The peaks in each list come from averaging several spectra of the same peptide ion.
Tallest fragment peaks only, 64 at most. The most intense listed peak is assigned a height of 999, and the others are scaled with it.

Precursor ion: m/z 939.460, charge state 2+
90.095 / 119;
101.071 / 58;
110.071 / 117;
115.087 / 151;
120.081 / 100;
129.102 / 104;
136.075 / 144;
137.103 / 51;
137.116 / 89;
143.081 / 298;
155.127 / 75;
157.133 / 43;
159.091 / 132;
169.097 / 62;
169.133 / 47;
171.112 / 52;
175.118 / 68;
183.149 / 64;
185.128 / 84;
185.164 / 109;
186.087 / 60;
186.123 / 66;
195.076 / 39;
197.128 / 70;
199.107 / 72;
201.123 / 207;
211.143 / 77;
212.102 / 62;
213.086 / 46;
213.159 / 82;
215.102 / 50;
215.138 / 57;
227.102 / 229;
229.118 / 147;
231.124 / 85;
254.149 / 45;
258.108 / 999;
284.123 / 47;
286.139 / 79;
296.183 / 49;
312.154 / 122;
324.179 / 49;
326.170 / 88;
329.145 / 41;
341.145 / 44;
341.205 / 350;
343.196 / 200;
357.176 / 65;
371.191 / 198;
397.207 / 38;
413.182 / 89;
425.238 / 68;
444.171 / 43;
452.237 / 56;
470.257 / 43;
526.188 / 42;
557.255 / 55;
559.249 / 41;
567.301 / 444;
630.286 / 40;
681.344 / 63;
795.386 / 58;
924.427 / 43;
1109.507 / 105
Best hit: AADLVDALGQENNPEWK[Label:13C(6)15N(2)]
Probability correct: 99%
Next best: none
Modifications: a heavy SILAC label on K17; Calculated mass: 1876.9047 Da; Matched intensity: 71%; Bonds covered: 11 of 16; Protein: Respiratory nitrate reductase 1 alpha chain (narG, P09152); Position in protein: 358-374
Assigned peaks:
101.071,imm Q
115.087,a(2)
137.116,y(1)-H2O
143.081,b(2)
155.127,y(1)
157.133,internal AL-CO
159.091,imm W
171.112,internal LG
185.128,internal AL
185.164,internal LV-CO
186.087,internal GQ
199.107,internal PE-CO
201.123,internal DL-CO
212.102,internal NP
213.159,internal LV
215.102,internal VD
227.102,internal PE
229.118,internal DL
258.108,b(3)
286.139,internal VDA
324.179,y(2)-NH3
341.145,internal NPE
341.205,y(2)
343.196,a(4)
357.176,internal DALG
371.191,b(4)
413.182,internal PEW
452.237,y(3)-H2O
470.257,b(5)
567.301,y(4)
681.344,y(5)
795.386,y(6)
924.427,y(7)
1109.507,y(9)

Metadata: The specimen is from Escherichia coli. Fragmentation was done with HCD.